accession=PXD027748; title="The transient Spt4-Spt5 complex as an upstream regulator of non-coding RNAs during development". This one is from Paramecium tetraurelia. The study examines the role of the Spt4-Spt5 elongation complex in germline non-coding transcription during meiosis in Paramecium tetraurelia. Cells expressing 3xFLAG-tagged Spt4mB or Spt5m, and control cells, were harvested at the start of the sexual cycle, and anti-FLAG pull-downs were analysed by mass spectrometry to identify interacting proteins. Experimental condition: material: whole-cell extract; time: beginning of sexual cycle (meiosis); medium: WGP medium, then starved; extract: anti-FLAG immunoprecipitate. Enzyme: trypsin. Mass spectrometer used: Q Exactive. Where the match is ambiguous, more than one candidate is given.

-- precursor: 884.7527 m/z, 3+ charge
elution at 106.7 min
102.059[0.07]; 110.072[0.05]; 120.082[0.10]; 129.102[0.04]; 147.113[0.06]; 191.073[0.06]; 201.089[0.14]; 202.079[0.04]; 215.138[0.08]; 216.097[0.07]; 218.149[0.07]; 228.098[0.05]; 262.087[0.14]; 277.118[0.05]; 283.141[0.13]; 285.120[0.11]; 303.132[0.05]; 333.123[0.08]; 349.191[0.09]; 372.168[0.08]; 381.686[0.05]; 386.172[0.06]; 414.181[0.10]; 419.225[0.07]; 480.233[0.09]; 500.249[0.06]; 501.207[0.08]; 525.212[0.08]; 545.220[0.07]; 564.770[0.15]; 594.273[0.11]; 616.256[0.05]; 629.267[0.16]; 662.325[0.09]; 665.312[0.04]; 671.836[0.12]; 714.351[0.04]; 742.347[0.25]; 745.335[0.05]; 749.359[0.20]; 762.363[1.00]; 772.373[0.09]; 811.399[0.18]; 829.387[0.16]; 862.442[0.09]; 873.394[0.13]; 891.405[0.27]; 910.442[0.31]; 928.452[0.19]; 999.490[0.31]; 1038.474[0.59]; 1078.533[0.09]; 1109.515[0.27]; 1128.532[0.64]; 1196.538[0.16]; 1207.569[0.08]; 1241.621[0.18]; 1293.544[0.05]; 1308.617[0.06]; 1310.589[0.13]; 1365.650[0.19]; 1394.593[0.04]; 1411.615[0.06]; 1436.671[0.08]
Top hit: AYHEQLSVAEITNSAFEPANMMAK
Estimated probability: 0.99
Theoretical neutral mass: 2651.2360 Da
Intensity explained: 79%
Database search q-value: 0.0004
Observed mass: 2651.236 Da
Residues the ladder does not order: A1-H3
Peak labels: y7 (762.363), b10 (1128.532), y9 (1038.474), b8-18 (910.442), b9 (999.490), y10 (1109.515), y8 (891.405), b6 (742.347), b8 (928.452), b11 (1241.621), b5 (629.267), y11 (1196.538), b7 (829.387), b10^2+ (564.770), int. AE (201.089), y8-18 (873.394), int. PAN (283.141), y12 (1310.589), b12^2+ (671.836), int. TNS-18 (285.120), y5 (594.273), imm. F (120.082), int. PANM (414.181), b14^2+ (772.373), y4 (480.233), y3 (349.191), b4 (501.207), b3 (372.168), int. IT (215.138), int. PANMM (545.220), y2 (218.149), int. TN (216.097), b9^2+ (500.249), y1 (147.113), y7^2+ (381.686), int. FE (277.118), int. PANMMA (616.256), int. TNS (303.132), y7-17 (745.335), imm. H (110.072), y6 (665.312), y1-18 (129.102), y13-17 (1394.593)
Likely interfering peptide: SCAAAGTECLISGWGNTK (2+, m/z 884.90): b3 (262.087), b4 (333.123), y4 (419.225), y6 (662.325), y7 (749.359), y8 (862.442), y10 (1078.533), y12 (1308.617), y13 (1365.650)